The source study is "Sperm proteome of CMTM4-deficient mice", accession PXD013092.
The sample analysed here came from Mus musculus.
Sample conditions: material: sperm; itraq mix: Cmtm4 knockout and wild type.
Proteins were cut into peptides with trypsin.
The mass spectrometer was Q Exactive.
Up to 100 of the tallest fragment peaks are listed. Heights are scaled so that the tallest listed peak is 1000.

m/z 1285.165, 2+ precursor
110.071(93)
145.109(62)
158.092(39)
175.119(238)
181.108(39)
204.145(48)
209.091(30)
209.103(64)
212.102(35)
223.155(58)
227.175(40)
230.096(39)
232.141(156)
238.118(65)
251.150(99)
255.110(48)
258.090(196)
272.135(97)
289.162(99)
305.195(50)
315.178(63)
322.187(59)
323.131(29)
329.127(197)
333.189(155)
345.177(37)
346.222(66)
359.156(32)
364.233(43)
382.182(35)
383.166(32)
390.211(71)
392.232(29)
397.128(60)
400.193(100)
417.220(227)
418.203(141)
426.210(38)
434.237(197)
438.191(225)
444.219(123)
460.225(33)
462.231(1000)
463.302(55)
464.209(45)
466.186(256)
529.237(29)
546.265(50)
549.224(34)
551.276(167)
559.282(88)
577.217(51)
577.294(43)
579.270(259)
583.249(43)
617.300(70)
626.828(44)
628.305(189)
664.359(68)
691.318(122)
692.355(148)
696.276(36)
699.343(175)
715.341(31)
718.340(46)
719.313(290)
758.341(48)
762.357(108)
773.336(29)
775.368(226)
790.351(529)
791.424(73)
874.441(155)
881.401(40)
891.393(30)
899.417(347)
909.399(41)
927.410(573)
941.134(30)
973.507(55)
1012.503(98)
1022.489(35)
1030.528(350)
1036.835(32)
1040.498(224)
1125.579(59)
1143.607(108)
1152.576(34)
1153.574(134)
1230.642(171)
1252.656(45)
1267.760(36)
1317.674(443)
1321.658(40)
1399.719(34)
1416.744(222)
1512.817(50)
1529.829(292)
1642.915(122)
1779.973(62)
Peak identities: 175.119 y1 +R; 289.162 y2 +N; 417.220 y3 +Q; 546.265 y4 +E; 617.300 y5 +A; 775.368 y7 +GT; 874.441 y8 +V; 973.507 y9 +V; 1030.528 y10 +G; 1143.607 y11 +I; 1230.642 y12 +S; 1317.674 y13 +S; 1416.744 y14 +V; 1529.829 y15 +L; 1642.915 y16 +L; 1779.973 y17 +H; 232.141 b1 +[iTRAQ4plex]-S; 333.189 b2 +T; 462.231 b3 +E; 559.282 b4 +P; 719.313 b5 +C[Carbamidomethyl]; 790.351 b6 +A; 927.410 b7 +H; 1040.498 b8 +L; 1153.574 b9 +L; 1252.656 b10 +V; 158.092 y1-NH3; 272.135 y2-NH3; 400.193 y3-NH3; 529.237 y4-NH3; 758.341 y7-NH3; 1399.719 y14-NH3; 315.178 b2-H2O; 444.219 b3-H2O; 909.399 b7-H2O; 1022.489 b8-H2O; 1321.658 b11-H2O; 204.145 a1; 305.195 a2; 434.237 a3; 691.318 a5; 762.357 a6; 899.417 a7; 1012.503 a8; 1125.579 a9; 181.108 internal-AH-CO; 209.103 internal-AH; 223.155 internal-HL-CO; 227.175 internal-LL; 230.096 internal-PC[Carbamidomethyl]-CO; 251.150 internal-HL; 258.090 internal-PC[Carbamidomethyl]; 322.187 internal-AHL; 329.127 internal-PC[Carbamidomethyl]A; 345.177 internal-SSIG; 359.156 internal-GTAE; 364.233 internal-HLL; 463.302 internal-HLLV; 466.186 internal-PC[Carbamidomethyl]AH; 579.270 internal-PC[Carbamidomethyl]AHL; 692.355 internal-PC[Carbamidomethyl]AHLL; 110.071 immonium H; 145.109 whole tag
Peptide call: [iTRAQ4plex]-STEPC[Carbamidomethyl]AHLLVSSIGVVGTAEQNR
How sure: 99%
Mods: an iTRAQ 4-plex tag on the N-terminus and carbamidomethylation on C5
Elemental formula: C105[13C]3H181N32[15N]O37S
Monoisotopic mass: 2568.3088 Da
Explained intensity: 81%
Bond coverage: 21 of 22
Observed mass: 2568.315 Da